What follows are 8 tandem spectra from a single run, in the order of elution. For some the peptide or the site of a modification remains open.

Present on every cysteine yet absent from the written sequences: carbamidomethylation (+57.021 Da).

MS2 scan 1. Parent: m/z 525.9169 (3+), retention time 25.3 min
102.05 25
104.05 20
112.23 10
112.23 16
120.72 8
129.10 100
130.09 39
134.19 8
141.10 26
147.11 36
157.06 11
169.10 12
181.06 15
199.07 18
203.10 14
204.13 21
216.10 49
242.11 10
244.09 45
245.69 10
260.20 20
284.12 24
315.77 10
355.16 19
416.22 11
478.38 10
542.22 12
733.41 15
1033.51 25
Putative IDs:
* NEMPADANTEDKLK	probable
Mass error: +2.7 ppm; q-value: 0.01; Measured neutral mass: 1574.729 Da
Peak identities: 102.05 -> imm(E), 104.05 -> imm(M), 129.10 -> y1-H2O, 130.09 -> y1-NH3, 147.11 -> y1, 216.10 -> a2, 244.09 -> b2, 260.20 -> y2, 284.12 -> int(PAD), 355.16 -> int(PADA), 733.41 -> y6, 1033.51 -> y9

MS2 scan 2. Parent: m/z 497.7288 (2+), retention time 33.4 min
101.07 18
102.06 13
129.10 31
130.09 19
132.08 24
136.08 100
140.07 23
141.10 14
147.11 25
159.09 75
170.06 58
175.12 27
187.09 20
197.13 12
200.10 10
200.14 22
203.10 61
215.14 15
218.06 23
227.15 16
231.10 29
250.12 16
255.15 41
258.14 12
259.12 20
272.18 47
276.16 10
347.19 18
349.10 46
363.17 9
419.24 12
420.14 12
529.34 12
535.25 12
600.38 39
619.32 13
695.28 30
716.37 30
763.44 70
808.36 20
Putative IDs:
* WICGMAEK	secure
Mass error: +1.8 ppm; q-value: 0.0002; Measured neutral mass: 993.443 Da
Peak identities: 102.06 -> imm(E), 129.10 -> y1-H2O, 130.09 -> y1-NH3, 147.11 -> y1, 159.09 -> imm(W), 258.14 -> y2-H2O, 259.12 -> y5-H2O 2+, 272.18 -> a2, 276.16 -> y2, 347.19 -> y3, 349.10 -> int(CGM), 420.14 -> int(CGMA), 535.25 -> y5, 695.28 -> y6, 808.36 -> y7

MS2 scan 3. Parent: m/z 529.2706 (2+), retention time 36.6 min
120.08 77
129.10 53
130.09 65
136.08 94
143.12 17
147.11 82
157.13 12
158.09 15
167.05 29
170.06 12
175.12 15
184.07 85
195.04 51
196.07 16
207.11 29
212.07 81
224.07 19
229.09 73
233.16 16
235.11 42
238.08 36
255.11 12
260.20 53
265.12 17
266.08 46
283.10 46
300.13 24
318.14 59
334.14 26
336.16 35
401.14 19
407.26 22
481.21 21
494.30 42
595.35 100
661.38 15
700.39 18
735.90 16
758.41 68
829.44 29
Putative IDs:
* NNAYTSFIK	secure
Mass error: +2.5 ppm; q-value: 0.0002; Measured neutral mass: 1056.527 Da
Peak identities: 120.08 -> imm(F), 129.10 -> y1-H2O, 130.09 -> y1-NH3, 136.08 -> imm(Y), 147.11 -> y1, 207.11 -> int(AY-CO), 212.07 -> b2-NH3, 229.09 -> b2, 235.11 -> int(AY), 260.20 -> y2, 265.12 -> int(YT), 283.10 -> b3-NH3, 300.13 -> b3, 318.14 -> int(AYT-H2O), 336.16 -> int(AYT), 407.26 -> y3, 494.30 -> y4, 595.35 -> y5, 758.41 -> y6, 829.44 -> y7

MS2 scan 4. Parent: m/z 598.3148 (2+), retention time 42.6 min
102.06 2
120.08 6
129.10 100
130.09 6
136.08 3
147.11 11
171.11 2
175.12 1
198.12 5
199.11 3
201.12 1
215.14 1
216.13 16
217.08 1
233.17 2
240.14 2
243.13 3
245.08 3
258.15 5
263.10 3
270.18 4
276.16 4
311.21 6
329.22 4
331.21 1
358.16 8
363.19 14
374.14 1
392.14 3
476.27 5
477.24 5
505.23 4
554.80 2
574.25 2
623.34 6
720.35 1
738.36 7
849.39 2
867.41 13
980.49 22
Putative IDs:
* [Acetyl]-DSIKSFSELK	probable
* [Acetyl]-DSIKSFSLEK	outside chance
Mass error: +1.5 ppm; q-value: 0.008; Measured neutral mass: 1194.615 Da
Peak identities (first sequence): 102.06 -> imm(E), 120.08 -> imm(F), 129.10 -> y1-H2O, 130.09 -> y1-NH3, 147.11 -> y1, 217.08 -> a2, 245.08 -> b2, 358.16 -> b3, 476.27 -> y4, 623.34 -> y5, 720.35 -> b6

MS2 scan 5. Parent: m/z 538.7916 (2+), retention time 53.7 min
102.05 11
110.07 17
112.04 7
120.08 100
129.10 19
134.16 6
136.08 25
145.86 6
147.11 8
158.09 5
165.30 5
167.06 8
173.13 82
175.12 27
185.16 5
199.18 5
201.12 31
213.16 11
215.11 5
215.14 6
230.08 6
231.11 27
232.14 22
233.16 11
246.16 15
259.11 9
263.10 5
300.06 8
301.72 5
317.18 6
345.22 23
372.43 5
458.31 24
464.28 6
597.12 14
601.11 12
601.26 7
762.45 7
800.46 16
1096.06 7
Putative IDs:
* EFDNLLLGR	secure
Mass error: +2.3 ppm; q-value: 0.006; Measured neutral mass: 1075.569 Da
Peak identities: 102.05 -> a1, 120.08 -> imm(F), 158.09 -> y1-NH3, 175.12 -> y1, 215.11 -> y2-NH3, 232.14 -> y2, 259.11 -> b2-H2O, 345.22 -> y3, 458.31 -> y4, 601.26 -> b5-H2O, 800.46 -> y7

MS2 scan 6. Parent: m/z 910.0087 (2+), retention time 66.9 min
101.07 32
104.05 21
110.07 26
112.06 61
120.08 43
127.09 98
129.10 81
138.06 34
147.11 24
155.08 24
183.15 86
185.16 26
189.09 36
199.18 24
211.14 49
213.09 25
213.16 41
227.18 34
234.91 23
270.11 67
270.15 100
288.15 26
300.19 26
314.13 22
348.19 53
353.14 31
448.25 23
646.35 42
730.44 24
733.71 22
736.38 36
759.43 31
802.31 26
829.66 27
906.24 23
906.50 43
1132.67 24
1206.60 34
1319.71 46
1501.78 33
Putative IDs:
* TSVLVIEDLISTGGSSIK	probable
Mass error: +2.3 ppm; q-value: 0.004; Measured neutral mass: 1818.003 Da
Peak identities: 129.10 -> y1-H2O, 147.11 -> y1, 189.09 -> b2, 270.15 -> b3-H2O, 288.15 -> b3, 736.38 -> y8, 1319.71 -> y13

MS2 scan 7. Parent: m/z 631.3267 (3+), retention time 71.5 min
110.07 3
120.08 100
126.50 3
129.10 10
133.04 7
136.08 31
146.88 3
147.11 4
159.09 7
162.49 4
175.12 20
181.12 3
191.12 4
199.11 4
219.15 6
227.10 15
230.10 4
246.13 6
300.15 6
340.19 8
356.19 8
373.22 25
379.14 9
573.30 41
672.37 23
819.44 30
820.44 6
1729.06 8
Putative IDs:
* AFCLEPELLFVAEPTR	probable
Mass error: +1.7 ppm; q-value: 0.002; Measured neutral mass: 1890.958 Da
Peak identities: 120.08 -> imm(F), 133.04 -> imm(C(cam)), 175.12 -> y1, 191.12 -> a2, 199.11 -> int(PT), 227.10 -> int(EP), 300.15 -> int(VAE), 340.19 -> int(LEP), 356.19 -> y3-NH3, 373.22 -> y3, 379.14 -> b3, 573.30 -> y5, 672.37 -> y6, 819.44 -> y7

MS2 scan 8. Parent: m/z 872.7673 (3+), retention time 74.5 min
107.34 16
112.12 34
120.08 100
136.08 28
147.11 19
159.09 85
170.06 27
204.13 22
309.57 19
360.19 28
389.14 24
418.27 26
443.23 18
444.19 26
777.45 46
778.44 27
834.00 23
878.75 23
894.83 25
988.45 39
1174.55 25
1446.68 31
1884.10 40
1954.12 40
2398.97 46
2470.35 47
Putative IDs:
* WQEISMVFQGAM[Oxidation]NSLTPVYTIGK	outside chance
* WQEISM[Oxidation]VFQGAMNSLTPVYTIGK	outside chance
Measured neutral mass: 2615.280 Da
Peak identities (first sequence): 120.08 -> imm(F), 136.08 -> imm(Y), 147.11 -> y1, 159.09 -> imm(W), 204.13 -> y2, 360.19 -> int(PVY), 418.27 -> y4, 444.19 -> b3, 777.45 -> y7

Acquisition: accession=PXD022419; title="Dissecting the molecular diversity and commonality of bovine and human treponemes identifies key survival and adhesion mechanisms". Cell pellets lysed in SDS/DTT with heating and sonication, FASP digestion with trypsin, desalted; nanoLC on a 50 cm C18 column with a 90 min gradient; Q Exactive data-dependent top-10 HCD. Recorded for this sample: organism: Treponema pedis; material: cell pellet. Proteolytic enzyme: trypsin. Measurements were performed with Q Exactive as the instrument.